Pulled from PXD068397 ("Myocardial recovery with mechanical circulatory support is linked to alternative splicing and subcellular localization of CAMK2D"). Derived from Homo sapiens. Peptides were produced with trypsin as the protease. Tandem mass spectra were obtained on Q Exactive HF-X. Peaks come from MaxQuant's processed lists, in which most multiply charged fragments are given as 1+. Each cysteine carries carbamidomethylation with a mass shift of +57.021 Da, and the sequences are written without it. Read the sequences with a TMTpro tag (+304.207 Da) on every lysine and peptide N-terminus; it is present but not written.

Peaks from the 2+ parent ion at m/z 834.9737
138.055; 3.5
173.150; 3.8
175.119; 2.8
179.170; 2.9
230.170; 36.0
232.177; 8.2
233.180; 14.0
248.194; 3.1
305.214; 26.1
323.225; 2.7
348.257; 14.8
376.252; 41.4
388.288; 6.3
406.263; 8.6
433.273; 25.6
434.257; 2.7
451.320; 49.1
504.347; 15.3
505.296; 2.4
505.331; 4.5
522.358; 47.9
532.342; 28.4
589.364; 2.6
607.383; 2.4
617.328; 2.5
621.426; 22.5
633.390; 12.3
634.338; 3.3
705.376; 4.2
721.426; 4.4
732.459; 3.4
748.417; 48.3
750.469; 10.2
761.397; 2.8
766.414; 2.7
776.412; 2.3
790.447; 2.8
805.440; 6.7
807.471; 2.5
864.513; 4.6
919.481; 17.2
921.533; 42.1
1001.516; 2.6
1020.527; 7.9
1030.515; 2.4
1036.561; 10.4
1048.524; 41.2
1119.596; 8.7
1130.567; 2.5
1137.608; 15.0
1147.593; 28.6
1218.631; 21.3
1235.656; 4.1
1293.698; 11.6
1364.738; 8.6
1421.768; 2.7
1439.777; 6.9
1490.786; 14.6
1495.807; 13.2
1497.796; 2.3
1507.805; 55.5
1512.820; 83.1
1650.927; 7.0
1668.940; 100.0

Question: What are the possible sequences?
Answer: AGVTDGNEVAK [very high]

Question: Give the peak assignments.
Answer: 305.214 is whole tag; 348.257 is a1; 376.252 is b1; 433.273 is b2; 451.320 is y1; 504.347 is a3; 505.331 is y2-NH3; 522.358 is y2; 532.342 is b3; 621.426 is y3; 633.390 is b4; 732.459 is y4-H2O; 748.417 is b5; 750.469 is y4; 805.440 is b6; 864.513 is y5; 919.481 is b7; 921.533 is y6; 1020.527 is a8; 1030.515 is b8-H2O; 1036.561 is y7; 1048.524 is b8; 1119.596 is y8-H2O; 1130.567 is b9-NH3; 1137.608 is y8; 1147.593 is b9; 1218.631 is b10; 1293.698 is y10; 1668.940 is precursor